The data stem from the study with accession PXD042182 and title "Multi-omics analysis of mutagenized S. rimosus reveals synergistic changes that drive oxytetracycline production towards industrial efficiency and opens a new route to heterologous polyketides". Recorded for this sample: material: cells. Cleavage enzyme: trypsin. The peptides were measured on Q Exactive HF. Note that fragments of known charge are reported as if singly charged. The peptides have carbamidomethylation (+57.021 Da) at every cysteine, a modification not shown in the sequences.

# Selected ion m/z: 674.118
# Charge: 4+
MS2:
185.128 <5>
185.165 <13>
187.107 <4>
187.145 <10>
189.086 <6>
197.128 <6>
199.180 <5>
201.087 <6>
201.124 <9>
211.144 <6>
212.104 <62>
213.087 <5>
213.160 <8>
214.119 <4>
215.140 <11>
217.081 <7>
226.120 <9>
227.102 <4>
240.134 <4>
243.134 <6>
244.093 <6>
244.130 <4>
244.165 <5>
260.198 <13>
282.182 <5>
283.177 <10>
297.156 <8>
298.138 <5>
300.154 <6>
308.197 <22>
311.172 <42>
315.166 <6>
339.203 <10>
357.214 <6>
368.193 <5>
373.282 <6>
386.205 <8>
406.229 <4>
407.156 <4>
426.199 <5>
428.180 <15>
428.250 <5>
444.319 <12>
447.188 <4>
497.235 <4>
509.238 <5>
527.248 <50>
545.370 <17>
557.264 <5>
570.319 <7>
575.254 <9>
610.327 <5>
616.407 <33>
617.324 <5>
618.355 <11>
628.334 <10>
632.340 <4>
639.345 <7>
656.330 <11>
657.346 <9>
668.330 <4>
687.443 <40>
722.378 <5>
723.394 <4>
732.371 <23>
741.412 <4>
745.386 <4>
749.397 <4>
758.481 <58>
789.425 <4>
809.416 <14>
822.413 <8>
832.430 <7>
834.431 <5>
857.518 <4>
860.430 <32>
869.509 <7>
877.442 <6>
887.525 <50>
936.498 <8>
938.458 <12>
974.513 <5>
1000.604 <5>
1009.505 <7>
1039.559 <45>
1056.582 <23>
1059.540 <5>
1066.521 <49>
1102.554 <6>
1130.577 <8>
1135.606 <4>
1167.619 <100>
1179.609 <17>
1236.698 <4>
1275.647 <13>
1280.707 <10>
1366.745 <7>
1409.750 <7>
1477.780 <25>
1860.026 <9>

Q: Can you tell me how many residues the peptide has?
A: Number of residues: 26.

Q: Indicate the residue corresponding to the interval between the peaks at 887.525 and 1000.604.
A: The gap is 113.079, which matches leucine or isoleucine (L/I), residue mass 113.084.

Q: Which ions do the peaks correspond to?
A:
  187.145 y3^2
  189.086 a2
  214.119 int. AAA
  217.081 b2
  226.120 int. AAT-18
  244.130 int. AAT
  260.198 y2
  308.197 int. PPI
  311.172 int. PNV
  315.166 int. AAAT
  357.214 int. ATAI
  373.282 y3
  426.199 int. DPNV
  428.180 b4
  444.319 y4
  509.238 b5-18
  527.248 b5
  545.370 y5
  616.407 y6
  687.443 y7
  758.481 y8
  834.431 b8
  869.509 y9-18
  887.525 y9
  1000.604 y10
  1860.026 y18

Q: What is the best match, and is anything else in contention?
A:
* TDPNVPPIPPHATLDQIEAAATAILK	99%

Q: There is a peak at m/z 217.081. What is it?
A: m/z 217.081 is labelled b2, which refers to the first 2 residues (TD), charge 1+.

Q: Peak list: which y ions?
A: y2, y3, y4, y5, y6, y7, y8, y9, y10 and y18.

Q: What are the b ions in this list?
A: b2, b4, b5 and b8.

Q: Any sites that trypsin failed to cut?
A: Zero missed sites.